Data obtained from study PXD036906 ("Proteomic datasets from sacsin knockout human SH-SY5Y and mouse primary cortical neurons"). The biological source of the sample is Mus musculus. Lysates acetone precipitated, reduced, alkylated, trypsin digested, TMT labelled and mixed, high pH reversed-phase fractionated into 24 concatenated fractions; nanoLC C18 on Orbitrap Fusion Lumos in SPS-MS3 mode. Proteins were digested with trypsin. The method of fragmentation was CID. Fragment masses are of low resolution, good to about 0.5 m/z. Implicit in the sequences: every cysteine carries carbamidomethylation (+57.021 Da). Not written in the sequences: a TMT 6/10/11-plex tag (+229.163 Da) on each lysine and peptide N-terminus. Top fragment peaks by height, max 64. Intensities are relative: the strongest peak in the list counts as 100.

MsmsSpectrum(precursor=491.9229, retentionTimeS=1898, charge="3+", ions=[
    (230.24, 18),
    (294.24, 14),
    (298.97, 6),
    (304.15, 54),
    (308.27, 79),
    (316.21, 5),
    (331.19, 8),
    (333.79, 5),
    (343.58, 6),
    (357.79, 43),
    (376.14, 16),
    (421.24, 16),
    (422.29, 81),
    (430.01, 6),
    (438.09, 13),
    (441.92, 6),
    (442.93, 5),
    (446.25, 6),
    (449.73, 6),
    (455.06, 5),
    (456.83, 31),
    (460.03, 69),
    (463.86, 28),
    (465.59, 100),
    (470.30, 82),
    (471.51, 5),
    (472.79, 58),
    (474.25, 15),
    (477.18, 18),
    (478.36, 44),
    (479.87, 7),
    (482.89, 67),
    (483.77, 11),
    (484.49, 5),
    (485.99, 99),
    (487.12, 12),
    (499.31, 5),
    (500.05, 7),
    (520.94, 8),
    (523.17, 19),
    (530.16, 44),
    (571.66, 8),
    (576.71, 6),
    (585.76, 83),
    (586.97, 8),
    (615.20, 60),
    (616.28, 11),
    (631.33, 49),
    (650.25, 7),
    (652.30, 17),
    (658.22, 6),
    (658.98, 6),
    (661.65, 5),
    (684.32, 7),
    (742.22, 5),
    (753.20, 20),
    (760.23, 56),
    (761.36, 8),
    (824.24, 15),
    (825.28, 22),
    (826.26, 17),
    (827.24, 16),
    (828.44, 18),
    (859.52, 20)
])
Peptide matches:
1. TFHVETPEER | almost certain, 99%
Modified residues: only the fixed ones
Theoretical neutral mass: 1472.7462 Da
Mass error: +0.4 ppm
Explained intensity: 53%
Bonds covered: 8 of 9
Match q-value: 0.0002
Species: Mus musculus
Order taken from the database: P7-E8
Matched peaks:
  485.99 prec-H2O+++
  585.76 b8++
  422.29 b5++
  308.27 b3++
  615.20 b3
  472.79 b6++
  760.23 y6
  304.15 y2
  631.33 y5
  478.36 b2
  530.16 y4
  357.79 b4++
  463.86 b6-H2O++
  859.52 y7
  421.24 y7-H2O++
  616.28 b3 13C
  331.19 b1
  761.36 y6 13C
  650.25 b9++
  316.21 y5++